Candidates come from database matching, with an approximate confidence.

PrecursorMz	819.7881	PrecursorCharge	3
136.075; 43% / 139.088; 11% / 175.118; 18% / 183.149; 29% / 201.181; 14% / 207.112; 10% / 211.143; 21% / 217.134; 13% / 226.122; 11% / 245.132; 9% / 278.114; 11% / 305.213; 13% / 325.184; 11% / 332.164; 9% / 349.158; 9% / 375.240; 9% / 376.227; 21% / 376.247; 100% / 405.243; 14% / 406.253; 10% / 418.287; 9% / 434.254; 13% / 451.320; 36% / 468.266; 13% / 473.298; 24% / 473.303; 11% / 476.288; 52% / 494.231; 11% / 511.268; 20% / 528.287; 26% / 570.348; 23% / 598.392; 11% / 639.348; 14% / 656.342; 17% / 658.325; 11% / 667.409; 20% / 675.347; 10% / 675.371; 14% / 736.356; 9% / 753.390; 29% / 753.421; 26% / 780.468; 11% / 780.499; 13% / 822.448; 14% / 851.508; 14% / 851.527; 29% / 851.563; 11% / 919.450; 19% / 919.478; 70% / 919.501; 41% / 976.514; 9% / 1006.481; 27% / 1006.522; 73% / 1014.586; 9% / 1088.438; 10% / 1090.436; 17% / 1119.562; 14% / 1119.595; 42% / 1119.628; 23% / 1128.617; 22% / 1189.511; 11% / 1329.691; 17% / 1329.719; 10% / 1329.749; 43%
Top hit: [iTRAQ8plex]-APPPIAYNPLLSPFFPQGAR
Estimated confidence: near certain, 99%
Mods: an iTRAQ 8-plex tag on the N-terminus
Elemental formula: C111[13C]7H177N28[15N]O28
Theoretical neutral mass: 2456.3523 Da
Precursor error: -4.0 ppm
Intensity explained: 54%
Precursor neutral mass: 2456.342 Da
Peak assignments: y(1) = 175.118; y(5) = 528.287; y(6) = 675.347; y(8) = 919.478; y(9) = 1006.522; y(10) = 1119.595; y(12) = 1329.719; b(1) = 376.247; b(2) = 473.303; b(3) = 570.348; b(4) = 667.409; b(5) = 780.499; b(6) = 851.527; b(7) = 1014.586; b(8) = 1128.617; y(5)-NH3 = 511.268; y(6)-NH3 = 658.325; internal PI-CO = 183.149; internal PI = 211.143; internal YN = 278.114; internal NPL = 325.184; internal PPPIA = 476.288; internal PPPIAY = 639.348; internal PPIAYN = 656.342; immonium Y = 136.075; intact tag = 305.213

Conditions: The analysed material came from Felis catus. The sample: time: 7 days post-infection. Digest: trypsin. The mass spectrometer was TripleTOF 5600.